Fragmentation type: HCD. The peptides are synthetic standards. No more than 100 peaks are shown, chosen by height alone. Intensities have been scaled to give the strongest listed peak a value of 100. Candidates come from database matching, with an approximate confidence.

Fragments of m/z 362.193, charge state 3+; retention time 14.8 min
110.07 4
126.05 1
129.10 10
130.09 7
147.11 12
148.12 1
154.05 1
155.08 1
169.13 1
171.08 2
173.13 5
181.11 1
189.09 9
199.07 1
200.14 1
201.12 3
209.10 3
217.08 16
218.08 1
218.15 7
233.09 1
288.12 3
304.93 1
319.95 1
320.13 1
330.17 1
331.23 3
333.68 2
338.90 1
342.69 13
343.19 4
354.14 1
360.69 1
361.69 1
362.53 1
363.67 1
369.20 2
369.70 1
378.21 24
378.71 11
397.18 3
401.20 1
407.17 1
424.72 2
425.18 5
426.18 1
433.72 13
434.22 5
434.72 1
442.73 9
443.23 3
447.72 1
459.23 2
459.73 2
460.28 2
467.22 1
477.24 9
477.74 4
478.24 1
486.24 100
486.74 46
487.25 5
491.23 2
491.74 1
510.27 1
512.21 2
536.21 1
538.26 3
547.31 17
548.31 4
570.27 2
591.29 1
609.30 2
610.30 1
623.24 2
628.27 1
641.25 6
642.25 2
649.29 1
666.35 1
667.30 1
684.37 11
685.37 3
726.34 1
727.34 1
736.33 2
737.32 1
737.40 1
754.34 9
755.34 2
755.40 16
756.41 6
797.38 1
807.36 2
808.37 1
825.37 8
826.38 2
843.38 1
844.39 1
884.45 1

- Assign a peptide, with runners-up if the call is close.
  ISEAHSELAK - 0.99

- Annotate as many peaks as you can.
  y(9)^2: 486.24
y(9)^2 M+1: 486.74
y(7)^2: 378.21
y(5): 547.31
y(7): 755.40
int. SE: 217.08
y(6)^2: 342.69
y(8)-H2O^2: 433.72
y(1): 147.11
y(6): 684.37
y(7)^2 M+1: 378.71
y(1)-H2O: 129.10
y(9)-H2O^2: 477.24
int. SE-CO: 189.09
y(8)^2: 442.73
b(7): 754.34
y(1)-NH3: 130.09
y(2): 218.15
y(7) M+1: 756.41
y(9)^2 M+2: 487.25
a(2): 173.13
y(8)-H2O^2 M+1: 434.22
int. SEAH: 425.18
imm(H): 110.07
y(6)^2 M+1: 343.19
y(9)-H2O^2 M+1: 477.74
y(5) M+1: 548.31
y(3): 331.23
b(2): 201.12
y(6) M+1: 685.37
y(8)^2 M+1: 443.23
b(5): 538.26
int. AH: 209.10
int. SEA: 288.12
b(7) M+1: 755.34
y(6)-H2O^2: 333.68
b(7)-H2O: 736.33
y(4): 460.28
y(7)-H2O^2: 369.20
int. SE M+1: 218.08
y(6)-H2O: 666.35
a(7): 726.34
int. AH-CO: 181.11
y(2)-H2O: 200.14
b(3): 330.17
y(9)-H2O^2 M+2: 478.24
int. SEAH M+1: 426.18
y(8)-H2O^2 M+2: 434.72
y(7)-H2O: 737.40
int. HSEL: 467.22
a(7) M+1: 727.34
y(1) M+1: 148.12
int. SE-H2O: 199.07
y(7)-H2O^2 M+1: 369.70
b(7)-H2O M+1: 737.32
a(5): 510.27
y(8): 884.45
b(4): 401.20
int. HSE: 354.14